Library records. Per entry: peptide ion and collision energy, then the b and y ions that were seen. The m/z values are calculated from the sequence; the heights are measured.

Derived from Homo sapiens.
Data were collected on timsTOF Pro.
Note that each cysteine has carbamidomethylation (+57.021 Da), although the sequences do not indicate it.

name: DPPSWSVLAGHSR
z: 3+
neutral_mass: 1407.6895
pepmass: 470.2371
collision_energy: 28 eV
mz: [262.151,310.140,399.210,456.231,527.268,550.286,598.812,640.353,647.339,670.283,739.421,769.352,826.453,882.436,1012.532,1099.564,1196.617]
intensity: [31,27,23,100,30,47,46,77,35,24,39,23,30,20,21,10,3]
ann: ["y2","b3","y3","y4","y5","y10^2","y11^2","y6","y12^2","b6","y7","b7","y8","b8","y9","y10","y11"]

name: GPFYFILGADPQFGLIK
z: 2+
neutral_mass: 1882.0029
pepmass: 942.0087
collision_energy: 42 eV
mz: [260.197,302.150,430.302,465.213,577.371,612.282,725.366,802.482,838.450,895.471,917.509,966.508,988.546,1045.568,1081.535,1158.652,1271.736,1418.804]
intensity: [38,72,17,69,56,47,64,100,55,59,64,52,61,91,8,96,48,21]
ann: ["y2","b3","y4","b4","y5","b5","b6","y7","b7","b8","y8","b9","y9","y10","b10","y11","y12","y13"]

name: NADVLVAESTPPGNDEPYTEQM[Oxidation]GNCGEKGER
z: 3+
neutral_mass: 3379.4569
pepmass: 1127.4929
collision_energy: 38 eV
mz: [513.267,612.335,618.321,683.372,812.415,899.447,949.416,1000.495,1097.547,1190.992,1285.032,1349.553,1385.072]
intensity: [100,57,44,49,19,65,47,52,13,89,97,60,44]
ann: ["b5","b6","y5","b7","b8","b9","y8","b10","b11","y21^2","y23^2","y24^2","y25^2"]

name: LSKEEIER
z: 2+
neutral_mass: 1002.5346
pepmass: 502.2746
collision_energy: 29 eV
mz: [329.218,546.288,587.304,675.331,803.426,890.458]
intensity: [64,100,37,90,48,43]
ann: ["b3","y4","b5","y5","y6","y7"]